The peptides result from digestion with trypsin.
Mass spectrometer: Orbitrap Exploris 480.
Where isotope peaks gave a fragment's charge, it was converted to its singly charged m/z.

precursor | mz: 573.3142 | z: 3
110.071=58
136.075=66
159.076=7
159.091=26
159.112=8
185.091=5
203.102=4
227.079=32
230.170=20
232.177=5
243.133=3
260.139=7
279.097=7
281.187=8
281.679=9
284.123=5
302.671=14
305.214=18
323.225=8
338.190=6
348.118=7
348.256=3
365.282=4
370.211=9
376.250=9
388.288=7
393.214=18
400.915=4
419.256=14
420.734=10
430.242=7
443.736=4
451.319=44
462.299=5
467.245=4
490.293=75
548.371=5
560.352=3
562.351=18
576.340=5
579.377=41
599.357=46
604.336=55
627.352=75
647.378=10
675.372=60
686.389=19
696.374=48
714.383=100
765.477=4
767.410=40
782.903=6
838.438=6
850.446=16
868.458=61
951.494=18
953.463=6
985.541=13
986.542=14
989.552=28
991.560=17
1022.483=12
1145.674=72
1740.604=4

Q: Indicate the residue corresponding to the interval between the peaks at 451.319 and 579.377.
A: The gap equals 128.058 and corresponds to glutamine (Q), which has a residue mass of 128.059.

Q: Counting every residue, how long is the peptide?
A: Residue count: 10.

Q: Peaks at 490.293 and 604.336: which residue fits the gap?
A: The residue mass of asparagine (N) is 114.043, which matches the gap of 114.043.

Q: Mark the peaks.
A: 136.075 is immonium Y; 281.679 is y(2)-NH3++; 305.214 is whole tag; 348.256 is a(1)+; 376.250 is b(1)+; 451.319 is y(1)+; 462.299 is a(2)+; 490.293 is b(2)+; 562.351 is y(2)-NH3+; 576.340 is a(3)+; 579.377 is y(2)+; 604.336 is b(3)+; 647.378 is a(4)+; 675.372 is b(4)+; 765.477 is y(4)+; 838.438 is b(5)+; 953.463 is b(6)+; 1022.483 is b(7)-H2O+

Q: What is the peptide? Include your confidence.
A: (+304.21)-ANNAYDSVQK(+304.21)
Certainty: near certain

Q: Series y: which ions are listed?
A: y1, y2 and y4.

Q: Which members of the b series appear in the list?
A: b1, b2, b3, b4, b5 and b6.

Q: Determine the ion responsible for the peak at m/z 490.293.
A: The signal at m/z 490.293 corresponds to b(2)+, namely the first 2 residues (AN), charge 1+.